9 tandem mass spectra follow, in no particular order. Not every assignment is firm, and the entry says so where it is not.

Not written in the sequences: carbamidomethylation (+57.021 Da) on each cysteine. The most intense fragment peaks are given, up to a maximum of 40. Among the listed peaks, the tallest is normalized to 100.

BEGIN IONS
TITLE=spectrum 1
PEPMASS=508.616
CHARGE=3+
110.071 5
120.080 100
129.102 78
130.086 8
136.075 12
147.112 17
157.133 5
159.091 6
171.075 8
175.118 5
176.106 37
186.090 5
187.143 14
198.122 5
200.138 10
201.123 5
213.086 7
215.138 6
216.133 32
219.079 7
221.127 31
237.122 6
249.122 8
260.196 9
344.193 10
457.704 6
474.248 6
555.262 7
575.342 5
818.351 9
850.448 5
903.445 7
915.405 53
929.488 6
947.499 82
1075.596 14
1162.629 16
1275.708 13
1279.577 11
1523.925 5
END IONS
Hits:
#1 TTTRFRPSNTKSK: 0.60
Interpreted peaks: imm. F (120.080) | y_1-H2O (129.102) | y_1-NH3 (130.086) | y_1 (147.112) | y_2-H2O (216.133) | internal NTK (344.193) | b_8++ (474.248) | b_8-H2O (929.488) | b_8 (947.499)

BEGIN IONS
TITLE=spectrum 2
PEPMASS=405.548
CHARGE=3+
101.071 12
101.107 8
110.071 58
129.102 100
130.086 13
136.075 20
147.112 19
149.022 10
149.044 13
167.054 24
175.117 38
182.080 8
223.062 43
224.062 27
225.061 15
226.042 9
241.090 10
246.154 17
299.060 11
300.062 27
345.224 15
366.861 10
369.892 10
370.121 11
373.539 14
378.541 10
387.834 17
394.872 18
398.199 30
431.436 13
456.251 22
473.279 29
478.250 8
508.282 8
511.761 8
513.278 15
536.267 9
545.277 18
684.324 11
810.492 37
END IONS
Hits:
#1 KHEISM[+15.9949]QVAR: 0.99
Interpreted peaks: imm. Q (101.071) | a_1 (101.107) | imm. H (110.071) | y_1 (175.117) | y_2 (246.154) | y_3 (345.224) | y_4-NH3 (456.251) | y_4 (473.279) | b_4 (508.282) | b_9-H2O++ (511.761)

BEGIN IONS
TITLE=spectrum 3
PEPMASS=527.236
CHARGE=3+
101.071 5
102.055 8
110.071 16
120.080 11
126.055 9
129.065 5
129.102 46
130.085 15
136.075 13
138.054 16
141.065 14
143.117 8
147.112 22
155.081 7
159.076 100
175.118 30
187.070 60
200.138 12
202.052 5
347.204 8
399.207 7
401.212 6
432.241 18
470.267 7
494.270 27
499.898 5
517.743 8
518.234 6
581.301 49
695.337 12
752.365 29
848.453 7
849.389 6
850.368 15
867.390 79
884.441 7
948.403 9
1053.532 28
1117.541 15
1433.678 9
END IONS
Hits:
#1 EDAM[+15.9949]AM[+15.9949]VDHCLKK: 0.60
Interpreted peaks: a_1 (102.055) | imm. H (110.071) | y_1-H2O (129.102) | y_1-NH3 (130.085) | y_1 (147.112) | y_9 (1117.541)

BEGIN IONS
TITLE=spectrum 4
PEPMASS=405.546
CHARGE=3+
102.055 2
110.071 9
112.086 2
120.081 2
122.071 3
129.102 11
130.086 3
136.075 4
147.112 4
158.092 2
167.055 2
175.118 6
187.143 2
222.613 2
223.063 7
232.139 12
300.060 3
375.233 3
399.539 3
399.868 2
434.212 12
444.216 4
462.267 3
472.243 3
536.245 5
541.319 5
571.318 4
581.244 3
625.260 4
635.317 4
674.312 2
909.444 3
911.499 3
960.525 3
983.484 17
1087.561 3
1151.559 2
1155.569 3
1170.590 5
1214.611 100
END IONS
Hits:
#1 RRLDETPDGR: 0.90
Interpreted peaks: imm. E (102.055) | imm. R-NH3 (112.086) | y_1-NH3 (158.092) | y_1 (175.118) | y_4++ (222.613) | y_2 (232.139) | parent-H2O+++ (399.539) | parent-NH3+++ (399.868) | y_4 (444.216) | b_4 (541.319) | y_6 (674.312) | b_8 (983.484) | parent (1214.611)

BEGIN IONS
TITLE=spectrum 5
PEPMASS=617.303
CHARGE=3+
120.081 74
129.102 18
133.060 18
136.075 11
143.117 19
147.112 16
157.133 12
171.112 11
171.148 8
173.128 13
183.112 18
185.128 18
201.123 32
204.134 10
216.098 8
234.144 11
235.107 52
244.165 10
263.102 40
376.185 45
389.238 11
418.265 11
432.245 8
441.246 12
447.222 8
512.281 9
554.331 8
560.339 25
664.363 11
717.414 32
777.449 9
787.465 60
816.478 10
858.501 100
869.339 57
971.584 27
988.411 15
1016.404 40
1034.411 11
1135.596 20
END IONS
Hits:
#1 EVGSHFDDFVTNLIEK: 0.90
Interpreted peaks: imm. F (120.081) | y_1-H2O (129.102) | y_1 (147.112) | a_2 (201.123) | y_3 (389.238) | y_6 (717.414) | y_7 (816.478) | b_8-H2O (869.339) | b_9-H2O (1016.404) | b_9 (1034.411)

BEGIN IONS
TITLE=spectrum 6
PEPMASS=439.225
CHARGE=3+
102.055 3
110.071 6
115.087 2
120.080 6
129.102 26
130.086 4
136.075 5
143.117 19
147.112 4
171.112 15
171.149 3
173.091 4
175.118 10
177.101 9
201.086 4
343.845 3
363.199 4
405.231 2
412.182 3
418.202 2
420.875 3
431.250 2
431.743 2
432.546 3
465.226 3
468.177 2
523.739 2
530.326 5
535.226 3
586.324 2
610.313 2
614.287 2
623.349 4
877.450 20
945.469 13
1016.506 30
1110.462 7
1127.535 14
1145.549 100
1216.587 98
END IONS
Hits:
#1 VAEAPREAETSR: 0.95
Interpreted peaks: imm. E (102.055) | a_2 (143.117) | b_2 (171.112) | internal AE-CO (173.091) | y_1 (175.118) | internal AE (201.086) | y_3 (363.199) | y_8 (945.469) | y_9 (1016.506) | y_10-H2O (1127.535) | y_10 (1145.549) | y_11 (1216.587)

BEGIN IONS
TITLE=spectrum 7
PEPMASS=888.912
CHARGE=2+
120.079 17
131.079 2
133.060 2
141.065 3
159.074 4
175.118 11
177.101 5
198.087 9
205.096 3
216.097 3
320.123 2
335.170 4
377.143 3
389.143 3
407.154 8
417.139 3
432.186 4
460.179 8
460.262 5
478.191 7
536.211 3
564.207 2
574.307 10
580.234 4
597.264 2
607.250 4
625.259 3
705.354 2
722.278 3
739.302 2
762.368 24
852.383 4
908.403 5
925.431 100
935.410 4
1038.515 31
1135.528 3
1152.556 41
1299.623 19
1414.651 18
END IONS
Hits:
#1 ASGYTFTSYAMHWVR: 0.90
Interpreted peaks: imm. F (120.079) | a_2 (131.079) | b_2-H2O (141.065) | b_2 (159.074) | y_1 (175.118) | b_3-H2O (198.087) | b_3 (216.097) | y_3 (460.262)

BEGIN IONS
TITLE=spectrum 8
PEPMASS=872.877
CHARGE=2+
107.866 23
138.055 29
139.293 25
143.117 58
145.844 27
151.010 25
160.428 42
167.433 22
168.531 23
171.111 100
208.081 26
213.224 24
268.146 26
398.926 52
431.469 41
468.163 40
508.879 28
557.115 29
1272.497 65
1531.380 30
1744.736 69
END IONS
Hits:
#1 SCYGNLIEECVESGK: 0.60
Interpreted peaks: b_4 (468.163)

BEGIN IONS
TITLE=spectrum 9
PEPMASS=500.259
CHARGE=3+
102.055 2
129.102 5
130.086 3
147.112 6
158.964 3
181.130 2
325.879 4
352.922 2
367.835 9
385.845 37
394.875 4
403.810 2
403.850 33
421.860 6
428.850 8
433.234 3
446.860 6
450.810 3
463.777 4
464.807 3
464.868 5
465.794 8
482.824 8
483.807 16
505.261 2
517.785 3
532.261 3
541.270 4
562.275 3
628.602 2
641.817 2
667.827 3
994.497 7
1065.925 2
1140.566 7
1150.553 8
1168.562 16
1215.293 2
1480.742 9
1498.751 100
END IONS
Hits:
#1 RRPESAPAESSPSK: 0.90
Interpreted peaks: imm. E (102.055) | y_1-H2O (129.102) | y_1-NH3 (130.086) | y_1 (147.112) | b_8++ (433.234) | y_5 (505.261) | b_10-H2O++ (532.261) | b_10++ (541.270) | b_13-H2O++ (667.827) | b_9 (994.497) | a_11 (1140.566) | b_11-H2O (1150.553) | b_11 (1168.562) | parent (1498.751)

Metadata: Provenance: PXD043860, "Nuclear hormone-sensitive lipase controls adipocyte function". The sample material stems from Homo sapiens. Proteolytic enzyme: trypsin. The measurements were made on Q Exactive. The software merged each recognised isotope cluster into one peak at charge 1.